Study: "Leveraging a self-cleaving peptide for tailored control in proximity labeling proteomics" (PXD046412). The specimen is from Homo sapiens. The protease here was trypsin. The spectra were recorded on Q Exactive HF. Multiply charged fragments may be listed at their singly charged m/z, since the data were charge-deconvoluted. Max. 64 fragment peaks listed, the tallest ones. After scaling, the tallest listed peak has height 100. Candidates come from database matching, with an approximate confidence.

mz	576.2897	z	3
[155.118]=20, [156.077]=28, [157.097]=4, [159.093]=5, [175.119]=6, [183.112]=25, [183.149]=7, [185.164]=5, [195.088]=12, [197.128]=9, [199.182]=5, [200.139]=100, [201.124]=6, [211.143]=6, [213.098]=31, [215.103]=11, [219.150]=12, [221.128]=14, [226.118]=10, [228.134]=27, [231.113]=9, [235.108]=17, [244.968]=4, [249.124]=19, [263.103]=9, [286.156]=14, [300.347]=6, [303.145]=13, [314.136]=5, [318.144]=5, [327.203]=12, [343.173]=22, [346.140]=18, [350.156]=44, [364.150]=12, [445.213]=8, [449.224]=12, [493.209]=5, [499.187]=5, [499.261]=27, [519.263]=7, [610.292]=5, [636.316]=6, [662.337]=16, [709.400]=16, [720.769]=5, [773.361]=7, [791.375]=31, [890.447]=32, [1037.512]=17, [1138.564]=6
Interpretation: NLVDFTFVENVVHGH
Chance of being right: 99%
Close rivals: n/a
Mods: none | Elemental formula: C79H115N21O23 | Precursor mass error: -0.1 ppm | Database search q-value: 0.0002 | From protein: Sterol-4-alpha-carboxylate 3-dehydrogenase, decarboxylating (NSDHL, Q15738) | Order not fixed by the main ion series: N1-L2, D4-F5, N10-V11
Labelled peaks: 156.077 [y1+]; 195.088 [y2-H2O+]; 200.139 [a2+]; 213.098 [y2+]; 215.103 [int VD]; 221.128 [int FT-CO]; 228.134 [b2+]; 231.113 [int FT-H2O]; 235.108 [int DF-CO]; 249.124 [int FT]; 263.103 [int DF]; 327.203 [b3+]; 346.140 [int DFT-H2O]; 350.156 [y3+]; 364.150 [int DFT]; 449.224 [y4+]; 519.263 [y9++]; 662.337 [y6+]; 791.375 [y7+]; 890.447 [y8+]; 1037.512 [y9+]; 1138.564 [y10+]